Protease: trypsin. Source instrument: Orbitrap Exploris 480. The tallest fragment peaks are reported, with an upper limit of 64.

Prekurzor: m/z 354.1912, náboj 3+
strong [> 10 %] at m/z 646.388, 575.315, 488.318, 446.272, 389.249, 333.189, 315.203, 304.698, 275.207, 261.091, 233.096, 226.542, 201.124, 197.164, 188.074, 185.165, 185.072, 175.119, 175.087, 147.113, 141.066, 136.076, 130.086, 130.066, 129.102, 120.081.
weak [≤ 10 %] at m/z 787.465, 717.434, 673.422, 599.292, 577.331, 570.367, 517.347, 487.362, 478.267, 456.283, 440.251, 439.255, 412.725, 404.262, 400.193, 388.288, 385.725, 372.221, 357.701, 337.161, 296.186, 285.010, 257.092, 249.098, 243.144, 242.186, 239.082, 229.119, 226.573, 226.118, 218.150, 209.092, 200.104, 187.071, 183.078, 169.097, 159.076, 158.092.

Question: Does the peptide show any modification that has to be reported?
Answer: No, nothing to report.

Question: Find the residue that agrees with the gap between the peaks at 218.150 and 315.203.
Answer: The spacing of 97.053 matches proline (P), whose residue mass is 97.053.

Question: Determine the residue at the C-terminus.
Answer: K, that is, lysine.

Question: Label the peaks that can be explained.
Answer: 147.113 (y1+) | 218.150 (y2+) | 315.203 (y3+) | 478.267 (y4+) | 577.331 (y5+) | 357.701 (y6++) | 129.102 (y1-H2O+) | 130.086 (y1-NH3+) | 201.124 (y2-NH3+) | 337.161 (AQH internal) | 120.081 (Imm-F) | 136.076 (Imm-Y)

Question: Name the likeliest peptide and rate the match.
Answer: FAQHVYPAK [0.99]